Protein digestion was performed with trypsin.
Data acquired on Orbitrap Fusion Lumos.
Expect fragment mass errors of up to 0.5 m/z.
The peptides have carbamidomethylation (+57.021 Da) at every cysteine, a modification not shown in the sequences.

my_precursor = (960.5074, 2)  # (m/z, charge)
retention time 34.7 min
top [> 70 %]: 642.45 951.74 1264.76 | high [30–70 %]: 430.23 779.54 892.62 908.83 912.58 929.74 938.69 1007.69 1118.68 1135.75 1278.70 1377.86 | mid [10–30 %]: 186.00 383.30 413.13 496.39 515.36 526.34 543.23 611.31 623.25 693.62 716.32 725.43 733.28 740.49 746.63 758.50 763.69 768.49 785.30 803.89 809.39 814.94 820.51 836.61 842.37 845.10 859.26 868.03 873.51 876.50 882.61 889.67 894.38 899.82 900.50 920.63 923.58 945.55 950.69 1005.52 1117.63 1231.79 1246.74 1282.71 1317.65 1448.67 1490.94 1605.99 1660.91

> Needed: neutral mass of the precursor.
That works out to 1919.000 Da: (m/z − 1.00728) × 2.

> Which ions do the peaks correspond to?
ion	m/z
y(11)	1264.76
y(6)	642.45
parent-H2O++	951.74
y(12)	1377.86
y(10)	1135.75
y(10)-NH3	1118.68
y(7)	779.54
y(8)	892.62
y(9)	1007.69
b(4)	430.23
b(11)	1278.70
y(11)-H2O	1246.74
b(15)	1660.91
y(13)	1490.94
b(7)	785.30
b(4)-NH3	413.13
b(5)	543.23
y(15)++	868.03
b(5)-NH3	526.34
y(14)	1605.99
a(5)	515.36
b(7)-NH3	768.49

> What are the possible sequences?
NAEDLLEQDIHPTAIIK [99%]

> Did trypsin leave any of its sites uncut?
None were missed.

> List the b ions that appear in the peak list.
b4, b5, b7, b11 and b15.

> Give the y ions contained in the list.
y6, y7, y8, y9, y10, y11, y12, y13, y14 and y15.